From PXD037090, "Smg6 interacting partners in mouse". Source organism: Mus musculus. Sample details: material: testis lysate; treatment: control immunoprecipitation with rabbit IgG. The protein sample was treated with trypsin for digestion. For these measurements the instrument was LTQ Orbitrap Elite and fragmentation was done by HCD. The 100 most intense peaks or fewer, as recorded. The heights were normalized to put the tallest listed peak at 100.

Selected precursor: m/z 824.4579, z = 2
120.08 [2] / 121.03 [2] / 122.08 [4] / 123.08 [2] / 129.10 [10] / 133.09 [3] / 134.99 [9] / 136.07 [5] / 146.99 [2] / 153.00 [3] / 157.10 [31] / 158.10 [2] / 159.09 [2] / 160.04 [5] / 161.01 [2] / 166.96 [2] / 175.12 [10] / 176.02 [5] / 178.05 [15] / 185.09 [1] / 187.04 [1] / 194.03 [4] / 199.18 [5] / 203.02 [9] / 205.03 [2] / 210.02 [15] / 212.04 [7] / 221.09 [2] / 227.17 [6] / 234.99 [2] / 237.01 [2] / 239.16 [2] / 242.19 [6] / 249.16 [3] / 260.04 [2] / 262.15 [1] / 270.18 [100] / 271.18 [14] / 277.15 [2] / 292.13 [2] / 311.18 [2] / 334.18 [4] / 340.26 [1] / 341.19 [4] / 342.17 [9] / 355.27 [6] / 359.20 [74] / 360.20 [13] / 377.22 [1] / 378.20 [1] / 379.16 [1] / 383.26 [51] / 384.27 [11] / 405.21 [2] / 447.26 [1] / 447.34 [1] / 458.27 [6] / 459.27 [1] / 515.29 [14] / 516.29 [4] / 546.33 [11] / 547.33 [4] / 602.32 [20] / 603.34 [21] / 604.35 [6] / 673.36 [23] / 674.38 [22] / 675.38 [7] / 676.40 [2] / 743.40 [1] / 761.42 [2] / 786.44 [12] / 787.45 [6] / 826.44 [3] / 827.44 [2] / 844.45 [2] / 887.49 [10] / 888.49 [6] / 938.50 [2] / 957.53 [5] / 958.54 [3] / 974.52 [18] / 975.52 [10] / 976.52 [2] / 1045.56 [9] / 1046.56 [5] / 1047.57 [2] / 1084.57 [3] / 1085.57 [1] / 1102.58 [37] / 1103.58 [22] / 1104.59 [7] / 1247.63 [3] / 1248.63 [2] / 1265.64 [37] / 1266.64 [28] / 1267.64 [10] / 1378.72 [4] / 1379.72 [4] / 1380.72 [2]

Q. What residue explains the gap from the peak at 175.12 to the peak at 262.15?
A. For a gap of 87.03, the match is serine (S), with residue mass 87.03.

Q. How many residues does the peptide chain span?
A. 16 residues.

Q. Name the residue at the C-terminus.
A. Arginine, symbol R.

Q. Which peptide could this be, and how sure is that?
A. GLIYRASTLASGVPSR (confidence 0.99)

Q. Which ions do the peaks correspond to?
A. 175.12 y1, 262.15 y2, 359.20 y3, 458.27 y4, 515.29 y5, 602.32 y6, 673.36 y7, 786.44 y8, 887.49 y9, 974.52 y10, 1045.56 y11, 341.19 y3-H2O, 342.17 y3-NH3, 136.07 imm Y, 360.20 y3 13C, 459.27 y4 13C, 516.29 y5 13C, 787.45 y8 13C, 888.49 y9 13C, 975.52 y10 13C, 976.52 y10 13C2, 1046.56 y11 13C, 1047.57 y11 13C2

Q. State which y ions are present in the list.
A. y1, y2, y3, y4, y5, y6, y7, y8, y9, y10 and y11.